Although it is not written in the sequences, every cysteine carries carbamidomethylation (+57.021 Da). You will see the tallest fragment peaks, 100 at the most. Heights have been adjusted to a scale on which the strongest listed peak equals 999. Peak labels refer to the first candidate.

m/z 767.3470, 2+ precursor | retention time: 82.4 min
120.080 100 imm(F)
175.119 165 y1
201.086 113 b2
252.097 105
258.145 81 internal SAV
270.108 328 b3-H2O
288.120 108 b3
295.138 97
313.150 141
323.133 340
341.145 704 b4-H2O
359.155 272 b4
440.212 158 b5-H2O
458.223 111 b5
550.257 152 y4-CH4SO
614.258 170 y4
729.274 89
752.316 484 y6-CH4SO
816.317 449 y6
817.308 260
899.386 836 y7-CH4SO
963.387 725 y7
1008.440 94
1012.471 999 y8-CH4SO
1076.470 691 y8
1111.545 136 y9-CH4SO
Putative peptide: EASAVLFSDEM[Oxidation]YR
Confidence: high
Formula: C66H100N16O24S; Theoretical neutral mass: 1532.6817 Da; Share of listed intensity explained: 86%; Bond coverage: 8 of 12; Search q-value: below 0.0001; Protein: Aminotransferase class I/classII large domain-containing protein (CHLRE_01g047850v5, A8HN54); Residues: 212-224; Measured neutral mass: 1532.679 Da

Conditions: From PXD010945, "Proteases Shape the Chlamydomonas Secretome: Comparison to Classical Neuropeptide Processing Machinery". Species sampled: Chlamydomonas reinhardtii. Sample conditions: material: soluble secretome of mating gametes; extract: SDS-PAGE gel slice, tryptic digest. Peptides were generated by digestion with trypsin. Data acquired on Orbitrap Fusion.